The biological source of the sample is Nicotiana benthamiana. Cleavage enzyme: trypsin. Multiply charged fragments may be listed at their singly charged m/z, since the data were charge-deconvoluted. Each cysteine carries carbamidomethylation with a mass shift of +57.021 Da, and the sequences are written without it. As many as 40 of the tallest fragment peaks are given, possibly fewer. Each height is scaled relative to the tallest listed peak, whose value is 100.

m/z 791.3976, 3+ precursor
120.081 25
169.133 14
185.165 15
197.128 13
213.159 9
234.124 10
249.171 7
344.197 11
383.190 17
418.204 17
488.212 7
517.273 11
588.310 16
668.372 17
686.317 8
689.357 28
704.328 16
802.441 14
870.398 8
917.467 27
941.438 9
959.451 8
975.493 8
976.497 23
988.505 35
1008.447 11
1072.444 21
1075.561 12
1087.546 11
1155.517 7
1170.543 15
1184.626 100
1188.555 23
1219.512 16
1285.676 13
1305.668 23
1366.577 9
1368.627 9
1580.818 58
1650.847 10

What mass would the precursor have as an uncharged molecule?
The neutral mass is 2371.171 Da, from (m/z − 1.00728) × 3.

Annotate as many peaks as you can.
418.204	y4
517.273	y5
588.310	y6
689.357	y7
802.441	y8
917.467	y9
988.505	y10
1184.626	y12
1285.676	y13
213.159	b2
704.328	b7
959.451	b10
1188.555	b12
1650.847	y17-H2O
686.317	b7-H2O
870.398	b9-H2O
941.438	b10-H2O
1170.543	b12-H2O
185.165	a2
169.133	int(PV-CO)
197.128	int(PV)
383.190	int(PVAD)

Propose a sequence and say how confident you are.
IVGGM(+15.99)ETPSAQTPVADLTAVGEGR
Assignment confidence: 99%
Next best: none in contention